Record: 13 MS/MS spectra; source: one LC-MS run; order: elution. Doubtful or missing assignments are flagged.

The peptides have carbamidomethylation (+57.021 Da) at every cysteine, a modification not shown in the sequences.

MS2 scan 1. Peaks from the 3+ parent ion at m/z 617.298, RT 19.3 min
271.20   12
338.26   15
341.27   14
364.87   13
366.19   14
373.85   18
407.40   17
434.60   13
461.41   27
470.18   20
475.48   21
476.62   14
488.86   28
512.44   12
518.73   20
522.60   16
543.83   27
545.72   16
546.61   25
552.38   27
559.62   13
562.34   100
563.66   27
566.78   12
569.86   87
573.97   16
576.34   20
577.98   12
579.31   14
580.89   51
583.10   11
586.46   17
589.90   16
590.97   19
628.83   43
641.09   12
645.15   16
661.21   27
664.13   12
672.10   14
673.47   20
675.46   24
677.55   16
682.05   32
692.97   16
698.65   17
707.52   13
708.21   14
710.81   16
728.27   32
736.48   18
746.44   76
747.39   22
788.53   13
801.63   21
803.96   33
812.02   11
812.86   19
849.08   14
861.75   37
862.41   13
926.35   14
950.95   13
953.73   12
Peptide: [+27.9949]-DSQEEEKTEALTSAKR [outside chance]; DS[+27.9949]QEEEKTEALTSAKR [outside chance]; DSQEEEK[+27.9949]TEALTSAKR [outside chance]
Annotated peaks (top candidate):
- 562.34: y5
- 569.86: y15+++
- 746.44: y7 or y13++
- 728.27: b6-H2O
- 682.05: y12++
- 461.41: y4
- 675.46: y6
- 470.18: b4-H2O
- 645.15: b11++

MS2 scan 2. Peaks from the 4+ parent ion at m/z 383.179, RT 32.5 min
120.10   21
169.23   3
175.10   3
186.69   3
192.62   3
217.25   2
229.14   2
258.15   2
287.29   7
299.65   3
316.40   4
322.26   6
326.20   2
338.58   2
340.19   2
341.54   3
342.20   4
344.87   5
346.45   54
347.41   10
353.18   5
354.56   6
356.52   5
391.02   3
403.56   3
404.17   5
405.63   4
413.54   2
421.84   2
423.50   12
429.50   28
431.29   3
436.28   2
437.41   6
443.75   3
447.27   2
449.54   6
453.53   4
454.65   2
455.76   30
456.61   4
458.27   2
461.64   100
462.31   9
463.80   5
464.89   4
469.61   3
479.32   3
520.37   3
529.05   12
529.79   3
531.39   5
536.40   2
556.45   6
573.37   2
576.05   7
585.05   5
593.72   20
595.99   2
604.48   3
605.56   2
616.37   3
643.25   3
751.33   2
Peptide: FPVEMTHN[+0.9840]HNFR [probable]
Calculated monoisotopic mass: 1528.6881 Da
Share of listed intensity explained: 41%
Annotated peaks:
- 461.64: y11+++
- 429.50: y10+++
- 120.10: immonium F
- 593.72: y9++
- 529.05: y8++
- 322.26: y2
- 463.80: y7++
- 175.10: y1
- 436.28: y3
- 573.37: y4

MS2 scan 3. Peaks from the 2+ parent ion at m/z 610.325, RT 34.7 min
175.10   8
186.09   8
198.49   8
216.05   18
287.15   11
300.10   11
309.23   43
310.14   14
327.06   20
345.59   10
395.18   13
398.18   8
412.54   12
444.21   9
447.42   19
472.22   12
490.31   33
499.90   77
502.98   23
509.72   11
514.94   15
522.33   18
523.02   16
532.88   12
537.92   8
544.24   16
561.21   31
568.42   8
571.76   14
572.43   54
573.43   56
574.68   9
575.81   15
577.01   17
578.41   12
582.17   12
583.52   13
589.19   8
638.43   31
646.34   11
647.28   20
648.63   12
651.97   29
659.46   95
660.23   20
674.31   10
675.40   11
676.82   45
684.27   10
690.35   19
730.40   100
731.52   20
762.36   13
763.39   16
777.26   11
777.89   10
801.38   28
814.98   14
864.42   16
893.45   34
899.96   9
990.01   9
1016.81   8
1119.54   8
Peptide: [+27.9949]-LGQYASPTAKR [favoured]
Annotated peaks:
- 730.40: y7
- 659.46: y6
- 572.43: y5
- 309.23: b3-H2O
- 893.45: y8
- 490.31: b4
- 561.21: b5
- 327.06: b3
- 731.52: y7 isotope
- 447.42: y8++
- 544.24: b5-NH3
- 472.22: b4-H2O
- 175.10: y1

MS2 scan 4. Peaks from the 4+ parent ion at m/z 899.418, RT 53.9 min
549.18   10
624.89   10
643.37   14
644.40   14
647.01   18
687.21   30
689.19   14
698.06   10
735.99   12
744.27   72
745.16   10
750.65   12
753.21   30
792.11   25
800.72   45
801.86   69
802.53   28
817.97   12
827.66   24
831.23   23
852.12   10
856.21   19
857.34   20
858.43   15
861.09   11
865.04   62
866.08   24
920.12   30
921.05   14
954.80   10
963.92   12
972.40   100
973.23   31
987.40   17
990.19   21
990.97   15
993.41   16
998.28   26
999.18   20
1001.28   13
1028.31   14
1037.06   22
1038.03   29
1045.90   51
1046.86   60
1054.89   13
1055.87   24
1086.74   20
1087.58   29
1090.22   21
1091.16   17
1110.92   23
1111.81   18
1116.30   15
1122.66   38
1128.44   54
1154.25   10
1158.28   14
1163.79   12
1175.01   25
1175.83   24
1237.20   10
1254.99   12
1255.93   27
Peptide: VLNCDKQEVCEEFSQQLNSN[+0.9840]GCITQQVHTK [uncertain]; VLNCDKQEVCEEFSQQLN[+0.9840]SNGCITQQVHTK [outside chance]; VLNCDKQEVCEEFSQQ[+0.9840]LNSNGCITQQVHTK [outside chance]
Annotated peaks (top candidate):
- 972.40: y17++
- 865.04: y15++
- 1128.44: y28+++
- 1045.90: y18++
- 1175.01: y20++
- 987.40: b8
- 1254.99: y21++

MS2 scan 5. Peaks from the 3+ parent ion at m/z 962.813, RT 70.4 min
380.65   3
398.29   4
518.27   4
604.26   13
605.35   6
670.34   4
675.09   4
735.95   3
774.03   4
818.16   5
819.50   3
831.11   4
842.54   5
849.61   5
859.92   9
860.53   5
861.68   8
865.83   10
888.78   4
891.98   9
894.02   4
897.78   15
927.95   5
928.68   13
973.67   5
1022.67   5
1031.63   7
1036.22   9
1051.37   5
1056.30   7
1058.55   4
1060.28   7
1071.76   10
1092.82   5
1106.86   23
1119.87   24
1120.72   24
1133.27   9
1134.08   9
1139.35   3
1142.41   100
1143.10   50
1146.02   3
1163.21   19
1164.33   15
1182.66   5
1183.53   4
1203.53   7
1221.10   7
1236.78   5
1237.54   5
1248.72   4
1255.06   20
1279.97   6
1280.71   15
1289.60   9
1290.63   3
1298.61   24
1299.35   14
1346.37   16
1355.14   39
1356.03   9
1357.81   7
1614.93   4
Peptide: VDLSFSPAQSPPASHAHLQVAAAPQSLC [probable]
Calculated monoisotopic mass: 2885.4130 Da
Share of listed intensity explained: 45%
Annotated peaks:
- 1142.41: b23++
- 1355.14: b27++
- 1298.61: b26++
- 1119.87: y22++
- 1106.86: b22++
- 1255.06: b25++
- 1163.21: y23++
- 604.26: y5
- 865.83: b17++ or b26+++
- 1289.60: b26-NH3++ or b26-H2O++
- 1133.27: b23-H2O++
- 605.35: y5 isotope
- 927.95: y18++
- 1236.78: y24++
- 831.11: y16++

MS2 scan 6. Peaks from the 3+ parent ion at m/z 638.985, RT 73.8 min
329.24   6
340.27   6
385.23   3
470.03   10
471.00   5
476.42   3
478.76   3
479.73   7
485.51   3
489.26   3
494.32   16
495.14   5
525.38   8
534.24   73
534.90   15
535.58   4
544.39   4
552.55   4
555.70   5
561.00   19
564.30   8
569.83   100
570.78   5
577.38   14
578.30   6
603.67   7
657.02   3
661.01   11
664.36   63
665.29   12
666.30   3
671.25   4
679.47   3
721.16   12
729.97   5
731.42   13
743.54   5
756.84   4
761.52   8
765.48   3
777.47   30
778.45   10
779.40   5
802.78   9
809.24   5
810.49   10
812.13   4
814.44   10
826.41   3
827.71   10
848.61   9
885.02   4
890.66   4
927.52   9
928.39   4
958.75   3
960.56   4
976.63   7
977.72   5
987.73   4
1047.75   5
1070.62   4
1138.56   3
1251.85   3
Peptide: [+27.9949]-HRLEDMEQALSPSVFK [favoured]
Annotated peaks:
- 569.83: b9++
- 534.24: b8++
- 664.36: y6
- 777.47: y7
- 561.00: b9-H2O++
- 577.38: y5
- 665.29: y6 isotope
- 661.01: b11-H2O++
- 810.49: b6
- 778.45: y7 isotope
- 848.61: y8
- 525.38: b8-H2O++
- 564.30: b4
- 976.63: y9
- 340.27: b5++
- 578.30: y5 isotope
- 977.72: y9 isotope
- 885.02: b15++
- 679.47: b5
- 1138.56: b9

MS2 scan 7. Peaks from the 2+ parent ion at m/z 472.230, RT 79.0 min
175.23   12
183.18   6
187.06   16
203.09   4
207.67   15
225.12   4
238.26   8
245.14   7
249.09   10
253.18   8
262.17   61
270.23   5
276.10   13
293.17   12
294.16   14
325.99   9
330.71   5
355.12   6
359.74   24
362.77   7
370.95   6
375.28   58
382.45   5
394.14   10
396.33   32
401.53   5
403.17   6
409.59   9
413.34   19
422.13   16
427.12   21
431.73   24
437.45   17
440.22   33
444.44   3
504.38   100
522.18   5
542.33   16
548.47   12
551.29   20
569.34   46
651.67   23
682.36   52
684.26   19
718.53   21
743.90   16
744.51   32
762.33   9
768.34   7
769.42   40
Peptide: [+27.9949]-YTFELSR [probable]
Calculated monoisotopic mass: 942.4447 Da
Share of listed intensity explained: 49%
Annotated peaks:
- 504.38: y4
- 262.17: y2
- 375.28: y3
- 682.36: b5
- 569.34: b4
- 769.42: b6
- 440.22: b3
- 551.29: b4-H2O
- 422.13: b3-H2O
- 293.17: b2
- 175.23: y1
- 245.14: y2-NH3

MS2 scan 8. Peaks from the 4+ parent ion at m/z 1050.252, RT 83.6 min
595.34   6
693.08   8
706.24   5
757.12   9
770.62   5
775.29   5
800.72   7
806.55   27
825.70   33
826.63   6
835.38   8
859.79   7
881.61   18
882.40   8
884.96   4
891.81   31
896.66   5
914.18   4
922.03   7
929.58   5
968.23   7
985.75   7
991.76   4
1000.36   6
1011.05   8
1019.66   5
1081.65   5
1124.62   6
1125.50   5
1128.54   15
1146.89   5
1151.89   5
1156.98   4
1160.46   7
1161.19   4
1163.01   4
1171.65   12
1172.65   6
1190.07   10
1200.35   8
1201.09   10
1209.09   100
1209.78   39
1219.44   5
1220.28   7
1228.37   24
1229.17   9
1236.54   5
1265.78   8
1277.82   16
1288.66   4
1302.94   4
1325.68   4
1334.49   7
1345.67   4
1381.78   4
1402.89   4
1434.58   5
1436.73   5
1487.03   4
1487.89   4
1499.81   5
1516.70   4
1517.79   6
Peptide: TPFVTHPGYDTGN[-17.0265]GIQLPGTSGQQPSVGQQMIFEEHGFR [outside chance]; TPFVTHPGYDTGNGIQ[-17.0265]LPGTSGQQPSVGQQMIFEEHGFR [outside chance]
Annotated peaks (top candidate):
- 1209.09: y22++
- 891.81: b17++
- 806.55: y22+++
- 881.61: y15++
- 1265.78: y23++
- 835.38: b16++
- 1200.35: y22-H2O++
- 1000.36: b9
- 1081.65: y19++

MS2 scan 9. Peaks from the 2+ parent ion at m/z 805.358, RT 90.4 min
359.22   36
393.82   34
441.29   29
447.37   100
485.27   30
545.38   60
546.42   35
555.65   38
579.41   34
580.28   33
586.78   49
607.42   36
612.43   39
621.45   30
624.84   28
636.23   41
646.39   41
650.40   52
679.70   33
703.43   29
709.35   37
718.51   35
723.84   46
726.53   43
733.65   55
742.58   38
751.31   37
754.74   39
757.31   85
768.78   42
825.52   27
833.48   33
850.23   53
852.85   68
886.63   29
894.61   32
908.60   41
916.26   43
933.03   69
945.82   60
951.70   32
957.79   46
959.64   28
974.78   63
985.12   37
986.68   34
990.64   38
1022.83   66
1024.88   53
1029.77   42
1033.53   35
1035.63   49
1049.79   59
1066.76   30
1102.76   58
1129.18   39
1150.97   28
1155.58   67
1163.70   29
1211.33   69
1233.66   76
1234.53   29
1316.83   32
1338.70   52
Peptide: [+27.9949]-FSAICQGDGTWSPR [probable]
Calculated monoisotopic mass: 1608.6991 Da
Share of listed intensity explained: 14%
Annotated peaks:
- 447.37: b4
- 545.38: y4
- 1338.70: b12
- 646.39: y5
- 607.42: b5
- 359.22: y3
- 1163.70: y10
- 703.43: y6

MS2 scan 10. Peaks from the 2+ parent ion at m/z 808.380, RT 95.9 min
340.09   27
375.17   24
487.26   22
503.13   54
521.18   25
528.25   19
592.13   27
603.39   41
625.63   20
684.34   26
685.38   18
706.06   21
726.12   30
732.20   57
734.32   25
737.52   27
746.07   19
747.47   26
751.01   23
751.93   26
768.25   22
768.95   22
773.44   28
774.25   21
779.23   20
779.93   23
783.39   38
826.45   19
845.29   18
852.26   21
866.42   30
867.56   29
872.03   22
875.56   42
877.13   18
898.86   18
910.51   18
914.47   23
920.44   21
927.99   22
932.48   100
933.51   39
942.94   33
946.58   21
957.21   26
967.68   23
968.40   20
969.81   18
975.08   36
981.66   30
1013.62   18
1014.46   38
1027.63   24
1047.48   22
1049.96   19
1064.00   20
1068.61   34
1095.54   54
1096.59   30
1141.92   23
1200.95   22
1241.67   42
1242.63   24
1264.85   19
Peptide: [+27.9949]-ELSYYSLEDLNNK [favoured]; ELS[+27.9949]YYSLEDLNNK [outside chance]
Annotated peaks (top candidate):
- 932.48: y8
- 732.20: y6
- 503.13: b4-H2O
- 1095.54: y9
- 1241.67: b10
- 603.39: y5
- 933.51: y8 isotope
- 866.42: b7-H2O
- 1096.59: y9 isotope
- 340.09: b3-H2O
- 684.34: b5
- 521.18: b4
- 1242.63: b10 isotope
- 375.17: y3
- 914.47: y8-H2O
- 845.29: y7
- 1013.62: b8

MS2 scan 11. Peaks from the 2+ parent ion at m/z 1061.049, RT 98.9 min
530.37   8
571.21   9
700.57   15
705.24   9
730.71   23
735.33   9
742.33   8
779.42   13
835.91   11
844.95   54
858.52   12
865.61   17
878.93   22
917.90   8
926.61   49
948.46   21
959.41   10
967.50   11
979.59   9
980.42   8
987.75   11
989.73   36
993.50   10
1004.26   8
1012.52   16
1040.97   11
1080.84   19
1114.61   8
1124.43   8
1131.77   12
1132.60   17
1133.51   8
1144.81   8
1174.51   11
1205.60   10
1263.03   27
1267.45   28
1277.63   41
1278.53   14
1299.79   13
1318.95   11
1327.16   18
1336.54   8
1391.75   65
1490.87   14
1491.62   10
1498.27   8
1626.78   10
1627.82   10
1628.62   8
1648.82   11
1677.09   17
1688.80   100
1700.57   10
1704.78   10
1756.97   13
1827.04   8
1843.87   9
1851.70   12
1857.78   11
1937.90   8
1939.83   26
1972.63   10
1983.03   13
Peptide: [+27.9949]-KIYPTVNCQPLGMISLMK [favoured]
Annotated peaks:
- 1688.80: y15
- 1391.75: y12
- 844.95: y15++
- 926.61: y16++
- 1277.63: y11
- 989.73: y9
- 730.71: b6
- 1132.60: b9
- 700.57: b12++
- 1278.53: y11 isotope
- 1490.87: y13
- 779.42: y7
- 1626.78: b14-NH3
- 1627.82: b14-NH3 isotope
- 1843.87: b16
- 530.37: b4
- 1114.61: b9-H2O
- 1827.04: b16-NH3
- 1133.51: b9 isotope
- 1004.26: b8

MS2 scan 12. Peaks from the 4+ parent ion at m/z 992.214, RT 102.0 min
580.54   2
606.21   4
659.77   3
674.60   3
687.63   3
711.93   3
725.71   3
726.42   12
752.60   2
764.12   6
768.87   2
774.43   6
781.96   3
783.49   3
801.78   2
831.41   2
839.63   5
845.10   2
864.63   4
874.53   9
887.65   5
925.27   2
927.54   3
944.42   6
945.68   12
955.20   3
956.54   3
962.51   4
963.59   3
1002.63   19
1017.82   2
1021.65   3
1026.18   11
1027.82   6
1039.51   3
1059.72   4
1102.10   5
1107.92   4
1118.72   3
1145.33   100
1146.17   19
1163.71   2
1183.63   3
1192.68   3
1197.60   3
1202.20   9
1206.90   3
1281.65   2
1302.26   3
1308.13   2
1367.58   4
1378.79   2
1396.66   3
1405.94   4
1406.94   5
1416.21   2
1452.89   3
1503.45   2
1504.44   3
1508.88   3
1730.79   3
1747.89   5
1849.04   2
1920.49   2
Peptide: CSGTEASVVAPPPVVLLPDVETPSEEDCMFGN[+0.9840]GKGYR [favoured]
Annotated peaks:
- 1145.33: y20++
- 1002.63: y27+++
- 945.68: b19++
- 726.42: b15++
- 1026.18: y28+++
- 874.53: y15++
- 774.43: b8-H2O
- 944.42: b10-H2O
- 1747.89: y15
- 1405.94: y25++
- 606.21: b6
- 962.51: b10
- 1730.79: y15-NH3
- 963.59: b10 isotope
- 752.60: y7
- 1849.04: y16
- 580.54: y5

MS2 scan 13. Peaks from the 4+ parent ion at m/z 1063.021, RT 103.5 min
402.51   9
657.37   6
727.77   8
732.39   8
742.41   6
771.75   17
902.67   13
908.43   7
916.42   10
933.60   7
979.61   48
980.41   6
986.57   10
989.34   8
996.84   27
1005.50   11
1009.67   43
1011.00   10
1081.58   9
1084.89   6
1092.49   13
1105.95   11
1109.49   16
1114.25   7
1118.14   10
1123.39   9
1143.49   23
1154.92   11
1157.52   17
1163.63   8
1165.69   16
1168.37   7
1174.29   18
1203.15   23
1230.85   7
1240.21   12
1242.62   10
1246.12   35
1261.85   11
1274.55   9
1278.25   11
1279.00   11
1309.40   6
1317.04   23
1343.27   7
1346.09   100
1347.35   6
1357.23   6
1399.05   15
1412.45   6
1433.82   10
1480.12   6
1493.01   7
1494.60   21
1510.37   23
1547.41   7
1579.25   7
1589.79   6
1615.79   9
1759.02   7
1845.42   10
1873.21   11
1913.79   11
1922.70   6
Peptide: VLSNVESGFSLKPCALSEIGCHMN[+0.9840]IFQHLAFSDVDVAR [favoured]; VLSNVESGFSLKPCALSEIGCHMNIFQ[+0.9840]HLAFSDVDVAR [outside chance]
Annotated peaks (top candidate):
- 979.61: y9
- 1317.04: b24++
- 1494.60: y26++
- 1109.49: y19++
- 1092.49: y10
- 1261.85: b12
- 1274.55: y22++
- 933.60: b9
- 908.43: y8
- 1230.85: y21++
- 1579.25: b28++
- 657.37: y6-NH3
- 1589.79: b15
- 1357.23: y24-H2O++

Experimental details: The sample comes from Homo sapiens. Experimental condition: material: blood plasma, immunodepleted of 14 abundant proteins. The peptides come from proteins digested with trypsin. Instrument and fragmentation method: LTQ Orbitrap Elite, CID. Fragment m/z values are accurate only to about 0.5.